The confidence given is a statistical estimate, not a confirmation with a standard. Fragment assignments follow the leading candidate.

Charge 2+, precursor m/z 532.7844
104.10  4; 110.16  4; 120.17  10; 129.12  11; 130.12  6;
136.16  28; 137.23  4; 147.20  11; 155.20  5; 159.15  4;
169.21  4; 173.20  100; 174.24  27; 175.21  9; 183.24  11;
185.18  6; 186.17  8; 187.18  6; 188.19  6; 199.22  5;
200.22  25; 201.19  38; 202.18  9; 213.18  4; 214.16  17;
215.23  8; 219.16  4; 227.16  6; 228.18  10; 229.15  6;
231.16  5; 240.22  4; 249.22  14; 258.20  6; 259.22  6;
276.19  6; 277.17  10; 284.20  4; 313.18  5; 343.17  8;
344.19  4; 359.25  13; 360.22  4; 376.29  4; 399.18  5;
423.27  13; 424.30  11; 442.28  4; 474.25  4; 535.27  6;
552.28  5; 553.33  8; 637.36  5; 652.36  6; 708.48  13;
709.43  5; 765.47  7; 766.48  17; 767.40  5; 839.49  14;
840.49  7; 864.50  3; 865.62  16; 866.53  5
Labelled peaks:
m/z 147.20: y1 +K
m/z 276.19: y2 +E
m/z 423.27: y3 +F
m/z 552.28: y4 +E
m/z 765.47: y6 +NV
m/z 864.50: y7 +V
m/z 201.19: b2 +SL
m/z 129.12: y1-H2O
m/z 258.20: y2-H2O
m/z 535.27: y4-NH3
m/z 183.24: b2-H2O
m/z 173.20: a2
m/z 120.17: imm(F)
Candidates: {"SLVNVEFEK": "99%"}
Chemical formula: C48H77N11O16 | Calculated monoisotopic mass: 1063.5550 Da | Error: -0.7 ppm | Matched intensity: 35% | Backbone bonds with an ion: 6 of 8 | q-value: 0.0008 | Source protein: Apolipophorins (LOC408961, A0A7M7SQ18) | Protein positions: 3340-3348 | Residues whose order the peaks leave open: S1-L2, N4-V5

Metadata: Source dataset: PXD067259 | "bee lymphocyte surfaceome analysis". Sampled organism(s): Apis mellifera. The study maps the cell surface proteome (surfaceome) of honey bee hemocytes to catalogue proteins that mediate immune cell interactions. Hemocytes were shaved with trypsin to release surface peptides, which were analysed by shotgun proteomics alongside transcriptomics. Recorded for this sample: material: hemocytes; extract: cell-surface tryptic shaving peptides. Digested with trypsin. The fragmentation method was HCD, and the measurements were made on Orbitrap Exploris 240. Fragment masses are of low resolution, good to about 0.5 m/z.